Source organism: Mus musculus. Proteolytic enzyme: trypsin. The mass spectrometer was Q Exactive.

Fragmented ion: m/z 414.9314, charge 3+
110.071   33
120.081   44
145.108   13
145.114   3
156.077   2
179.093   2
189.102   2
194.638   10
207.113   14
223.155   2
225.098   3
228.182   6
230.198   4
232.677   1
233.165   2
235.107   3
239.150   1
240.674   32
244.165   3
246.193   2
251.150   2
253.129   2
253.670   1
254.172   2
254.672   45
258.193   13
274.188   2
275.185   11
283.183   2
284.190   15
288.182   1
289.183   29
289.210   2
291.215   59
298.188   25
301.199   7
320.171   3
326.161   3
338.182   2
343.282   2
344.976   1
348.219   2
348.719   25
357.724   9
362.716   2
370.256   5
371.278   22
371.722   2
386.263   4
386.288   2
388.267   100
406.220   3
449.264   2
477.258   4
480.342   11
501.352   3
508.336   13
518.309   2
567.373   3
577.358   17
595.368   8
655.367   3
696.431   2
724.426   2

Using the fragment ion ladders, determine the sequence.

The precursor has m/z 414.9314 and charge 3+, which gives a neutral mass of 1241.772 Da.

y ions: C-terminus first, starting mass water plus a proton (19.018):
y1 291.215: +272.197 = K(+144.10)
y2 388.267: +97.052 = P
y3 501.352: +113.085 = L/I
MH+ - last y ion: 741.43 = an unresolved gap

b-ion series, N-terminus onward, starting at 1.007 (a proton):
b1 258.193: +257.186 = L/I with the terminal +144.10
b2 371.278: +113.085 = L/I
b3 508.336: +137.058 = H
b4 595.368: +87.032 = S

Across the two ladders, b 595.368 to the complement of y 501.352: 147.07 = F

Matched peptide: (itraq4)-LLHSFLPK(itraq4). Calculated mass: 1241.774 Da. Telling L from I takes more than these masses.

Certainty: confident
Ion assignments: 291.22 -> y1, 388.27 -> y2, 194.64 -> y2(2+), 501.35 -> y3, 258.19 -> b1, 371.28 -> b2, 508.34 -> b3, 254.67 -> b3(2+), 595.37 -> b4, 298.19 -> b4(2+), 371.72 -> b5(2+), 274.19 -> y1-NH3, 370.26 -> y2-H2O, 577.36 -> b4-H2O, 289.18 -> b4-H2O(2+), 724.43 -> b5-H2O, 362.72 -> b5-H2O(2+), 230.20 -> a1, 343.28 -> a2, 480.34 -> a3, 567.37 -> a4, 207.11 -> int SF-CO, 223.16 -> int LH-CO, 225.10 -> int HS, 235.11 -> int SF, 251.15 -> int LH, 320.17 -> int LHS-H2O, 338.18 -> int LHS, 110.07 -> H immonium, 120.08 -> F immonium, 145.11 -> intact tag